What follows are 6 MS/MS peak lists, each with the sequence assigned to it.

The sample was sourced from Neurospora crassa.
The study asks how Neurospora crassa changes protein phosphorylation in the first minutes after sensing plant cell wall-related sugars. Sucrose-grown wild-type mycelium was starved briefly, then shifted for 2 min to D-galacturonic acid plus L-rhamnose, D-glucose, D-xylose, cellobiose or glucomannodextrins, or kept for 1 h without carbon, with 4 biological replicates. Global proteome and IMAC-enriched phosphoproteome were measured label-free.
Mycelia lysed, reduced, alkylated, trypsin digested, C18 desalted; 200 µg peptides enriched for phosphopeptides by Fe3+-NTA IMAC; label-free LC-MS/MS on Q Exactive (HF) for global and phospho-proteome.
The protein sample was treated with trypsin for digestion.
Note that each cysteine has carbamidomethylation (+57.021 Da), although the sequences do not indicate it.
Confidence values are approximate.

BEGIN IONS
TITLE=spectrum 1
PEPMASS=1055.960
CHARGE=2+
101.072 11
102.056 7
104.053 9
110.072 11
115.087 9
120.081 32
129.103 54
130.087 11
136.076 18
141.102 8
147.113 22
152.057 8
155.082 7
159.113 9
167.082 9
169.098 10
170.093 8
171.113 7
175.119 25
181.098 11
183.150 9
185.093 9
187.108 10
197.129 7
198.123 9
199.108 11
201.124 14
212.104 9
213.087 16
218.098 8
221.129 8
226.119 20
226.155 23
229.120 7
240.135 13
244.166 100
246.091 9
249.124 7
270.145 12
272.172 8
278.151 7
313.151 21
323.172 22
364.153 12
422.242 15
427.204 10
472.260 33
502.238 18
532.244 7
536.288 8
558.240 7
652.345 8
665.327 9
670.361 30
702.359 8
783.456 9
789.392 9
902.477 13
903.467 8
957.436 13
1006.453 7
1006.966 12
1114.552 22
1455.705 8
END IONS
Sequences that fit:
- NMDS(ph)KGEEEDLLPTPMPK (0.90)
Mods: phosphorylation on S4
Formula: C85H140N21O35PS2
Monoisotopic mass: 2109.9000 Da
Residues whose order the peaks leave open: N1-M2, D3-K5, G6-L12, P13-T14, P15-M16
Ions assigned: 102.056 is Imm-E | 104.053 is Imm-M | 129.103 is y(1)-H2O | 130.087 is y(1)-NH3 | 147.113 is y(1) | 218.098 is a(2) | 226.155 is y(2)-H2O | 244.166 is y(2) | 246.091 is b(2) | 427.204 is internal PTPM | 472.260 is y(4) | 558.240 is b(5)-H3PO4 | 652.345 is y(6)-H2O | 670.361 is y(6) | 1006.966 is precursor-H3PO4++ | 1455.705 is y(13)

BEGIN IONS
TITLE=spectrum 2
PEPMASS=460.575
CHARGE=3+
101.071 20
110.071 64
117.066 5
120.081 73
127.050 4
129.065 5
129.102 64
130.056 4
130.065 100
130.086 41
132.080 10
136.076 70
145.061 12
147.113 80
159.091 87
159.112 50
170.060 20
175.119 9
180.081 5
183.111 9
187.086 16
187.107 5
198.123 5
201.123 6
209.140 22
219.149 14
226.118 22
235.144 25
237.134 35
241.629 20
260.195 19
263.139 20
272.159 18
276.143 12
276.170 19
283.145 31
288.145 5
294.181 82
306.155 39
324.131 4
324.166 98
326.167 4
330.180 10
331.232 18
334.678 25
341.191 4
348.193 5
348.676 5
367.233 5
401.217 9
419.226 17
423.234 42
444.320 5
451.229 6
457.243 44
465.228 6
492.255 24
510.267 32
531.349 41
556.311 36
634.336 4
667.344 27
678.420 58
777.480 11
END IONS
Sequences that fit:
- SVHVSWQVYFK (0.99)
Mods: none
Formula: C67H94N16O16
Monoisotopic mass: 1378.7034 Da
Residues whose order the peaks leave open: S1-V2
Ions assigned: 101.071 is Imm-Q | 110.071 is Imm-H | 120.081 is Imm-F | 129.102 is y(1)-H2O | 130.086 is y(1)-NH3 | 136.076 is Imm-Y | 147.113 is y(1) | 159.091 is Imm-W | 159.112 is a(2) | 187.107 is b(2) | 209.140 is internal VH-CO | 235.144 is internal VY-CO | 237.134 is internal VH | 263.139 is internal VY | 276.170 is y(2)-H2O | 294.181 is y(2) | 306.155 is b(3)-H2O | 324.166 is b(3) | 348.676 is b(6)++ | 423.234 is b(4) | 457.243 is y(3) | 492.255 is b(5)-H2O | 510.267 is b(5) | 556.311 is y(4) | 667.344 is y(5)-NH3

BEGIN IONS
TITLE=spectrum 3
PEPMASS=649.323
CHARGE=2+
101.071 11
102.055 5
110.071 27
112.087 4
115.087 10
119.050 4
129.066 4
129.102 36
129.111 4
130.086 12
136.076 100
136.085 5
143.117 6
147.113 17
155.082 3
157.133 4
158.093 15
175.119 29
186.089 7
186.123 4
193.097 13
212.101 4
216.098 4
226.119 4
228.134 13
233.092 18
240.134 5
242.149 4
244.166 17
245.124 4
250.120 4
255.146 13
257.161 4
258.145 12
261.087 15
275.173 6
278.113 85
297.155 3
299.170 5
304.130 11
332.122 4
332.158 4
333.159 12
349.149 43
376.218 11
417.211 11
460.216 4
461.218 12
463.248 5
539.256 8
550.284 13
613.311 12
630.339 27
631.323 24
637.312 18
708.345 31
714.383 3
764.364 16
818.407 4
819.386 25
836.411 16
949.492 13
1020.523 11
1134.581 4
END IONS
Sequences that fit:
- YNALQASSSTQK (0.99)
Mods: none
Formula: C54H88N16O21
Monoisotopic mass: 1296.6310 Da
Residues whose order the peaks leave open: none
Ions assigned: 101.071 is Imm-Q | 129.102 is y(1)-H2O | 130.086 is y(1)-NH3 | 136.076 is Imm-Y | 147.113 is y(1) | 242.149 is internal LQ | 250.120 is a(2) | 257.161 is y(2)-H2O | 258.145 is y(2)-NH3 | 261.087 is b(2)-NH3 | 275.173 is y(2) | 278.113 is b(2) | 299.170 is internal NAL | 332.122 is b(3)-NH3 | 349.149 is b(3) | 376.218 is y(3) | 463.248 is y(4) | 550.284 is y(5) | 637.312 is y(6) | 708.345 is y(7) | 818.407 is y(8)-H2O | 819.386 is y(8)-NH3 | 836.411 is y(8) | 949.492 is y(9) | 1020.523 is y(10) | 1134.581 is y(11)

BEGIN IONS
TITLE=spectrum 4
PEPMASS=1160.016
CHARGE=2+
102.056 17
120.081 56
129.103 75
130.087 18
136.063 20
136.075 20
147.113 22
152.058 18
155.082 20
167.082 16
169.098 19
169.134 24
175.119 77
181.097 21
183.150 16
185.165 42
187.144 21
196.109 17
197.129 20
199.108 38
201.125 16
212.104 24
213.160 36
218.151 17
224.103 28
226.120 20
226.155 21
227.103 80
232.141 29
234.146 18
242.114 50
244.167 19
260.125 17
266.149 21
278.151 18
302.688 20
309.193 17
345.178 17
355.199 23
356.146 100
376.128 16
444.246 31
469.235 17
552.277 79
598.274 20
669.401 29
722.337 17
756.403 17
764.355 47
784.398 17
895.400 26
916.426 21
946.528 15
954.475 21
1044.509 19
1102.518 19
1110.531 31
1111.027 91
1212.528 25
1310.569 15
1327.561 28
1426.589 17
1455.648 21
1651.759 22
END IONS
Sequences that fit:
- ASTIQS(ph)PVKDTSEMPDTFER (0.90)
Mods: phosphorylation on S6
Formula: C94H152N25O39PS
Monoisotopic mass: 2318.0138 Da
Residues whose order the peaks leave open: A1-T3, I4-S6, P7-V8, T11-E13, P15-D16, T17-E19
Ions assigned: 102.056 is Imm-E | 120.081 is Imm-F | 175.119 is y(1) | 242.114 is b(3)-H2O | 260.125 is b(3) | 345.178 is internal KDT | 355.199 is b(4)-H2O | 444.246 is internal VKDT | 552.277 is y(4) | 764.355 is y(6) | 895.400 is y(7) | 1111.027 is precursor-H3PO4++ | 1212.528 is y(10) | 1327.561 is y(11) | 1455.648 is y(12) | 1651.759 is y(14)

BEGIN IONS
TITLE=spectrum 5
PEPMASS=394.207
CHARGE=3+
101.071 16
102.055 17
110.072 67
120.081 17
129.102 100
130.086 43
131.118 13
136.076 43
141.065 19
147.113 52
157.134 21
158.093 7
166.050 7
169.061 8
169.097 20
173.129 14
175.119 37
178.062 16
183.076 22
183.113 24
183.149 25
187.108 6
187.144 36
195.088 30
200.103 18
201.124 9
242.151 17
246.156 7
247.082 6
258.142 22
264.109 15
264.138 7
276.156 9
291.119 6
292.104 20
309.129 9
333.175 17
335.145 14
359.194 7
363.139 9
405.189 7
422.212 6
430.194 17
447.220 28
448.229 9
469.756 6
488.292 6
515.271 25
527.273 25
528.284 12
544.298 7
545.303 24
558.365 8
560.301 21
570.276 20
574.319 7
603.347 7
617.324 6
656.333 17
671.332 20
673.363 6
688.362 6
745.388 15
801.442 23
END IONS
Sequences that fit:
- ANGHLQLNGEK (0.99)
Mods: none
Formula: C49H81N17O17
Monoisotopic mass: 1179.5996 Da
Residues whose order the peaks leave open: A1-G3
Ions assigned: 101.071 is Imm-Q | 102.055 is Imm-E | 110.072 is Imm-H | 129.102 is y(1)-H2O | 130.086 is y(1)-NH3 | 147.113 is y(1) | 158.093 is a(2) | 169.061 is b(2)-NH3 | 258.142 is y(2)-H2O | 276.156 is y(2) | 309.129 is internal NGH | 333.175 is y(3) | 359.194 is b(7)-NH3++ | 363.139 is b(4)-NH3 | 422.212 is internal NGHL | 430.194 is y(4)-NH3 | 447.220 is y(4) | 469.756 is y(8)++ | 560.301 is y(5) | 671.332 is y(6)-NH3 | 688.362 is y(6) | 801.442 is y(7)

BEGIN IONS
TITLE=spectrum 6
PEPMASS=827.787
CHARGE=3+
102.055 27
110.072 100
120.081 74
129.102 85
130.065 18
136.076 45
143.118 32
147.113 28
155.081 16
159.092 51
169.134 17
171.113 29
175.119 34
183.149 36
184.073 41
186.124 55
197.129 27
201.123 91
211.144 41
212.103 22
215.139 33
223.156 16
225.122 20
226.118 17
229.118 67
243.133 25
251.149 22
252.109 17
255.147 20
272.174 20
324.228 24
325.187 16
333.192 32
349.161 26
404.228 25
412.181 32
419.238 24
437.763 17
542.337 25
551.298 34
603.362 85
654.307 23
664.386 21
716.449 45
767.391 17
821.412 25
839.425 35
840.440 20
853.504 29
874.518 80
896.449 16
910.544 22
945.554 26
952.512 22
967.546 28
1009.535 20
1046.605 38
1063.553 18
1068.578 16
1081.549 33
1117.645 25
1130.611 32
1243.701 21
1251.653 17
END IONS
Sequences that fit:
- ELGKPAGADLELGLATAPLLFAWK (0.90)
Mods: none
Formula: C117H185N27O32
Monoisotopic mass: 2480.3679 Da
Residues whose order the peaks leave open: E1-L2, G3-D9, L12-G13, P18-L19
Ions assigned: 102.055 is a(1) | 120.081 is Imm-F | 129.102 is y(1)-H2O | 147.113 is y(1) | 159.092 is Imm-W | 215.139 is a(2) | 225.122 is b(2)-H2O | 226.118 is internal PAG | 243.133 is b(2) | 324.228 is internal PLL | 333.192 is y(2) | 404.228 is y(3) | 412.181 is internal PAGAD | 437.763 is y(7)++ | 542.337 is internal PLLFA | 551.298 is y(4) | 664.386 is y(5) | 821.412 is b(9)-H2O | 839.425 is b(9) | 874.518 is y(7) | 945.554 is y(8) | 952.512 is b(10) | 1046.605 is y(9) | 1063.553 is b(11)-H2O | 1081.549 is b(11) | 1117.645 is y(10) | 1251.653 is b(13)